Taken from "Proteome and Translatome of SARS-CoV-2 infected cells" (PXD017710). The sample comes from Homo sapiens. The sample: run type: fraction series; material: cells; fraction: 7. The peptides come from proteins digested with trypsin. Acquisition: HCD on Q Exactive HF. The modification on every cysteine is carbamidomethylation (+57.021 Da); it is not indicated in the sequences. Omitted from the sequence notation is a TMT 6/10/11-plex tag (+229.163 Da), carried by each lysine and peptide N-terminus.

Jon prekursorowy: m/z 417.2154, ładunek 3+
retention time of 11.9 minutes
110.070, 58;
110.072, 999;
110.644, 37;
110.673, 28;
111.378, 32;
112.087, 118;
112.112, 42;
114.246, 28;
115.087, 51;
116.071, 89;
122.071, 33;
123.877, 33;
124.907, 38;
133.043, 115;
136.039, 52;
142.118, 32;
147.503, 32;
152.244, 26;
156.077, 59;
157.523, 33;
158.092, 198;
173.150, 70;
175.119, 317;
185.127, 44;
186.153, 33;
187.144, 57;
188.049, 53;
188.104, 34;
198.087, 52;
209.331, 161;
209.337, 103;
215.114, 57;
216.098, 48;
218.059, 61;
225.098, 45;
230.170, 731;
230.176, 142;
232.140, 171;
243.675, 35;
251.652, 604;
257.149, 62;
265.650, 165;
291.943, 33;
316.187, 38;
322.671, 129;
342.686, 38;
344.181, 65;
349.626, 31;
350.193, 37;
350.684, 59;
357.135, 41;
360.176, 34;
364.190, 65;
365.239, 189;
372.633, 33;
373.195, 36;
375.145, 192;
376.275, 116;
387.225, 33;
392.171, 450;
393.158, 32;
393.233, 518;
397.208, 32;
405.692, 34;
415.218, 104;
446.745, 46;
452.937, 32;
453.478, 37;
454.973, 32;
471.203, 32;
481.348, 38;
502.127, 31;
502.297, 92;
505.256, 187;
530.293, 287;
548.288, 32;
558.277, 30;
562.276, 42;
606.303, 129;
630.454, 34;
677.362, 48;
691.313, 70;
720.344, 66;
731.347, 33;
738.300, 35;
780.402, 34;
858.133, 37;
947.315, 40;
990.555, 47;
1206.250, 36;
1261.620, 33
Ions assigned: 175.119 [y1] | 232.140 [y2] | 392.171 [y3] | 505.256 [y4] | 606.303 [y5] | 720.344 [y6] | 393.233 [b1] | 530.293 [b2] | 265.650 [b2^2] | 322.671 [b3^2] | 373.195 [b4^2] | 158.092 [y1-NH3] | 215.114 [y2-NH3] | 375.145 [y3-NH3] | 364.190 [b4-H2O^2] | 365.239 [a1] | 502.297 [a2] | 188.104 [int NT-CO] | 198.087 [int NT-H2O] | 216.098 [int NT] | 218.059 [int CG] | 110.072 [imm H] | 112.087 [imm R-NH3] | 133.043 [imm C(cam)] | 230.170 [whole tag]
Best candidate: YHNTICGR
Confidence: very strong
Alternatives: n/a
Calculated mass: 1248.6236 Da; Explained intensity: 60%; Residues whose order the peaks leave open: none